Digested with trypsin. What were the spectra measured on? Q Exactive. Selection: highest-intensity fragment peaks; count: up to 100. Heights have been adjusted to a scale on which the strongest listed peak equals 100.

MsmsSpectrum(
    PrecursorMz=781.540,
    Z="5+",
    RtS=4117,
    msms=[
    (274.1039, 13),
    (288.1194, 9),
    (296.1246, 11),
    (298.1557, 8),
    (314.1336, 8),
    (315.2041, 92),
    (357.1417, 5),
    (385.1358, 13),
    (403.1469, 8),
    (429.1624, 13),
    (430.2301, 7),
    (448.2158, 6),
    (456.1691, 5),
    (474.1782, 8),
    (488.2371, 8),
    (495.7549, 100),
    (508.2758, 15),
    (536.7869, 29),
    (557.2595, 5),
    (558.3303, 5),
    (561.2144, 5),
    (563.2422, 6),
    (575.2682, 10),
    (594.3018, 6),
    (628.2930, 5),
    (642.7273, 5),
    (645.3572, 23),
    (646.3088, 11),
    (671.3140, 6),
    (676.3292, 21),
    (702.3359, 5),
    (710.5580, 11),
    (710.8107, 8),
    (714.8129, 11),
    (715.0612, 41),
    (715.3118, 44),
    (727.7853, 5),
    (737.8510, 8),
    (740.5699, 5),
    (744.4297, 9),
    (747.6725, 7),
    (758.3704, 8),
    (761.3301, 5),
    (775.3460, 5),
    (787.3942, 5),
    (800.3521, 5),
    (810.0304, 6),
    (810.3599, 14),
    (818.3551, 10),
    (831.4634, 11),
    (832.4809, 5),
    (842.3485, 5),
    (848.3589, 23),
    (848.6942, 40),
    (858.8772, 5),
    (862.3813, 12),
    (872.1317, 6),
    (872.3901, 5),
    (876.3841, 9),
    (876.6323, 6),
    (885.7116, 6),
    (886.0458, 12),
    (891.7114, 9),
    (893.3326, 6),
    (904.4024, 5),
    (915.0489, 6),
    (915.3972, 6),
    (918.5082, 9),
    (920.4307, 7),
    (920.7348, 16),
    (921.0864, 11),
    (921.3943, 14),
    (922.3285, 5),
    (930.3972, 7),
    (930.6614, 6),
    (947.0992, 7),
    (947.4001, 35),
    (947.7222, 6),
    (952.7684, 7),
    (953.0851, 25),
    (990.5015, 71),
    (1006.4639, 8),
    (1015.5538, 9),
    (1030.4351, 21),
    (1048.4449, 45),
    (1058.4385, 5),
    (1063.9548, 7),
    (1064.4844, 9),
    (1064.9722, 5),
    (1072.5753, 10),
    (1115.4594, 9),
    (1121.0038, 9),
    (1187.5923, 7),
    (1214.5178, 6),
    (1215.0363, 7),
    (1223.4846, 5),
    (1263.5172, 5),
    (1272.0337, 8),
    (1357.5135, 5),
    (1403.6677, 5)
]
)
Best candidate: DASEASKEETPSENGMNN[Deamidated]GDHEVASEDGPSSVSKDPAK
Match probability: 0.70
Alternatives: DASEASKEETPSENGMN[Deamidated]NGDHEVASEDGPSSVSKDPAK - 0.15; DASEASKEETPSENGMNNGDHEVASEDGPSSVSKDPAK isolated at M+1 - 0.05; DASEASKEETPSEN[Deamidated]GMNNGDHEVASEDGPSSVSKDPAK - 0.05
Neutral mass: 3902.664 Da
Matched peaks (best match):
* 274.1039 = b3
* 288.1194 = internal ASE
* 296.1246 = internal PSE-H2O
* 314.1336 = internal PSE
* 315.2041 = y3
* 357.1417 = internal DGPS
* 385.1358 = b4-H2O
* 403.1469 = b4
* 430.2301 = y4
* 456.1691 = b5-H2O
* 474.1782 = b5
* 488.2371 = internal KEET
* 508.2758 = y10 2+
* 536.7869 = y11 2+
* 558.3303 = y5
* 561.2144 = b6
* 594.3018 = y12 2+
* 645.3572 = y6
* 671.3140 = y20 3+
* 702.3359 = y14 2+
* 737.8510 = y15 2+
* 744.4297 = y7
* 747.6725 = y22 3+
* 787.3942 = y16 2+
* 800.3521 = b8-H2O
* 810.3599 = y24 3+
* 818.3551 = b8
* 831.4634 = y8
* 848.3589 = y25 3+
* 848.6942 = y25 3+ isotope
* 920.4307 = y18 2+
* 947.4001 = b9
* 1006.4639 = y20 2+
* 1015.5538 = y10
* 1030.4351 = b10-H2O
* 1048.4449 = b10
* 1072.5753 = y11
* 1121.0038 = y22 2+
* 1187.5923 = y12
* 1214.5178 = b12-H2O
* 1215.0363 = y24 2+
* 1272.0337 = y25 2+
* 1403.6677 = y14